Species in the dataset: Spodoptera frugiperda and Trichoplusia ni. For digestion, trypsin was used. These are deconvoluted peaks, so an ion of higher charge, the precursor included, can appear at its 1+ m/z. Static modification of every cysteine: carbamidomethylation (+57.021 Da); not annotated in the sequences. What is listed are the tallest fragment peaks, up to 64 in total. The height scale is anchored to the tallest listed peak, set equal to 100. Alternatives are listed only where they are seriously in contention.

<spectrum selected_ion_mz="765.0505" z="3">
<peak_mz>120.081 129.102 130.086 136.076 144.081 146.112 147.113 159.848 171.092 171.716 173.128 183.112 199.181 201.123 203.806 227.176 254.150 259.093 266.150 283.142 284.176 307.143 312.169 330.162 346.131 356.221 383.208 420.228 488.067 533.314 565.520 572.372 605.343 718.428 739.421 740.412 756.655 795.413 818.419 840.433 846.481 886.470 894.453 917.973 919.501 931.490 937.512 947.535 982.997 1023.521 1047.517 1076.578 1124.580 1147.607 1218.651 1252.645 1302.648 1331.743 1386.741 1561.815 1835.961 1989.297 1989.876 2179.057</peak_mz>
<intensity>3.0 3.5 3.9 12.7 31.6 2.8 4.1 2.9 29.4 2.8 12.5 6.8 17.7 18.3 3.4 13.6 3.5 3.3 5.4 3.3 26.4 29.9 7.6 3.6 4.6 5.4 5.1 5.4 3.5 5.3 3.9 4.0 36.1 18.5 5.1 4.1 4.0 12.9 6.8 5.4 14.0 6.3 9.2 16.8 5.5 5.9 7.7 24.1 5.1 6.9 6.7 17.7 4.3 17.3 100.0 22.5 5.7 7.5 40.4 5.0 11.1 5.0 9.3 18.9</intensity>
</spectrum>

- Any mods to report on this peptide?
  No modifications to list.

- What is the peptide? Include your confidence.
  LSEESLTRQPEEVFDIICK
Est. probability: 0.99

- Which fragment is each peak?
  Imm-F = 120.081, y1-H2O+ = 129.102, y1-NH3+ = 130.086, y1+ = 147.113, a2+ = 173.128, b2-H2O+ = 183.112, b2+ = 201.123, y2+ = 307.143, y3+ = 420.228, y4+ = 533.314, y6+ = 795.413, y15++ = 917.973, y8+ = 1023.521

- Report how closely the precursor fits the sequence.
  The calculated m/z comes out at 765.0509, for an error of -0.5 ppm.

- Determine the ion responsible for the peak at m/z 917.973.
  The ion y15++ accounts for m/z 917.973: the last 15 residues (SLTRQPEEVFDIICK), charge 2+.